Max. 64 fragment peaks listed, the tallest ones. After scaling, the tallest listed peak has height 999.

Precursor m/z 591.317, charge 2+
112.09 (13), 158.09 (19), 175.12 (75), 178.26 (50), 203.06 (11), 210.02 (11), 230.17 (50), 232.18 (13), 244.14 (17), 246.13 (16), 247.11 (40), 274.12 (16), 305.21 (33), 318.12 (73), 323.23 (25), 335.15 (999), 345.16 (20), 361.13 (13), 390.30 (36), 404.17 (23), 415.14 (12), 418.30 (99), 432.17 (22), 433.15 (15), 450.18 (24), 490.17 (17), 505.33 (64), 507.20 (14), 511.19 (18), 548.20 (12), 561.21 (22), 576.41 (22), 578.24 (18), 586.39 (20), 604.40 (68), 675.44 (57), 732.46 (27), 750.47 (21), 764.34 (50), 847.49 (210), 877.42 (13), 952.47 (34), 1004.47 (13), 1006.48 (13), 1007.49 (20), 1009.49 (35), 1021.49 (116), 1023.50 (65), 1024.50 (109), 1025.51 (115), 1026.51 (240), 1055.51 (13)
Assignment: (tmtpro)-LSVAGN(deam)C(cam)R (prob. 99%)
Modified residues: a TMTpro tag on the N-terminus, deamidation on N6 and carbamidomethylation on C7
Calculated monoisotopic mass: 1180.6195 Da
Share of listed intensity explained: 63%
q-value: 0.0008
Taxon: Mus musculus
Observed mass: 1180.619 Da
Order taken from the database: none
Fragment matches:
335.15,y2
847.49,b6
418.30,b1
175.12,y1
318.12,y2-NH3
604.40,b3
505.33,b2
675.44,b4
764.34,y7
390.30,a1
305.21,tag ion
732.46,b5
450.18,y3
432.17,y3-H2O
576.41,a3
561.21,y5-NH3
586.39,b3-H2O
158.09,y1-NH3
578.24,y5
490.17,y4-NH3
433.15,y3-NH3
507.20,y4
112.09,R-NH3 immonium

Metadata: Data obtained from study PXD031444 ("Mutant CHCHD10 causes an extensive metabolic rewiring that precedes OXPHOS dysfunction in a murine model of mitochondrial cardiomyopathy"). Sample species: Mus musculus. Sample details: material: heart. Enzyme: trypsin. Acquired on Orbitrap Fusion Lumos with HCD.